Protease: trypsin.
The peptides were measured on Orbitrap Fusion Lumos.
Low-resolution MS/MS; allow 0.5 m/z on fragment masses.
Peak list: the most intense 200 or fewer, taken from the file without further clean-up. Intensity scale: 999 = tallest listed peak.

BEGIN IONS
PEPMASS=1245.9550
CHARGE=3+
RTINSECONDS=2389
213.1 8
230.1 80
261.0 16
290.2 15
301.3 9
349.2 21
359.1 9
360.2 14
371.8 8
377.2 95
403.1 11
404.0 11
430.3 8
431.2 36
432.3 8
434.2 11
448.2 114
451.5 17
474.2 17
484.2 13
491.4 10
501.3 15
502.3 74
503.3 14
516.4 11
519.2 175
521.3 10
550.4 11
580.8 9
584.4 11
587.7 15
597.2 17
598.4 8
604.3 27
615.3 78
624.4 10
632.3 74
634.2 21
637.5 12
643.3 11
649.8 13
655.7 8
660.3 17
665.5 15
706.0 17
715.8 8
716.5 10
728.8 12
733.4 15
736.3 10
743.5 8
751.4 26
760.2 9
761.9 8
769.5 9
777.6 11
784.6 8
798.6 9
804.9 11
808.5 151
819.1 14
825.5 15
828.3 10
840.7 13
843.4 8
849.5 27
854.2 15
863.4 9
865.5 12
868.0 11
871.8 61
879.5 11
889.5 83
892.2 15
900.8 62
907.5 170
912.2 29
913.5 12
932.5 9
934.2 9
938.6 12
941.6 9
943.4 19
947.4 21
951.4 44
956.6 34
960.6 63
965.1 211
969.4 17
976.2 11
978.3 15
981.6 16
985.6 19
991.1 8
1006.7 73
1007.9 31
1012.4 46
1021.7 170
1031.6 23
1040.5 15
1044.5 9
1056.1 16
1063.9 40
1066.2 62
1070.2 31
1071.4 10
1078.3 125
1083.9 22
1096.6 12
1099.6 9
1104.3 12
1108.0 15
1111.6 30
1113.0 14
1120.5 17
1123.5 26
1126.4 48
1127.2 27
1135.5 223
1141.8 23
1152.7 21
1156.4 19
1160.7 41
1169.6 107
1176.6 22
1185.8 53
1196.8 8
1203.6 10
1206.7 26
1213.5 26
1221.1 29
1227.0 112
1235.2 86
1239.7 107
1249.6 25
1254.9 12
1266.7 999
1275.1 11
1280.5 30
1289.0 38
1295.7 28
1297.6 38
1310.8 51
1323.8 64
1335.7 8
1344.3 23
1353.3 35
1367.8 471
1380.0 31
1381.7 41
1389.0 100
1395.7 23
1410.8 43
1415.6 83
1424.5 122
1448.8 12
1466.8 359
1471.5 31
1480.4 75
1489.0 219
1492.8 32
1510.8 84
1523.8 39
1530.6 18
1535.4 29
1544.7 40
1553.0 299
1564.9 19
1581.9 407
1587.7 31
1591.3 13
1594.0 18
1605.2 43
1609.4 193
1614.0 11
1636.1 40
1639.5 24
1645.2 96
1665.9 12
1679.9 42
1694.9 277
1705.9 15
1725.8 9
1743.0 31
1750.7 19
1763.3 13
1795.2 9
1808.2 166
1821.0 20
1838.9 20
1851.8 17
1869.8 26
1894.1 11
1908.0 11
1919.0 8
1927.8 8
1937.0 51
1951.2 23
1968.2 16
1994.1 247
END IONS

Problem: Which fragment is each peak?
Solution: y11 1266.7, y12 1367.8, y14 1581.9, y13 1466.8, y28^2 1553.0, y15 1694.9, y18 1994.1, b21^2 1135.5, y27^2 1489.0, b18^2 965.1, y29^2 1609.4, b5 519.2, b19^2 1021.7, y8 907.5, y16 1808.2, y7 808.5, b20^2 1078.3, y26^2 1424.5, b4 448.2, b23-18^2 or b23-17^2 1227.0, y10 1169.6, y25^2 1389.0, y30^2 1645.2, b3 377.2, b8 889.5, b2 230.1, b6-17 615.3, b6 632.3, b5-17 502.3, y9 1006.7, y19^2 1066.2, y17 1937.0, b11 1160.7, b4-17 431.2, y24^2 1353.3, b16 1743.0, b15-18 1587.7, a6 604.3, y6 751.4, y11-17 1249.6, b10 1031.6, y10-17 1152.7, a3 349.2, b5-17 iso1 503.3, b4-17 iso1 432.3

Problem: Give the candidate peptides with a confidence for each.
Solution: DNFAALKEAAEETTNHGELLDVTPYVVGNSVYLR
Assignment confidence: very high
Other possibilities: -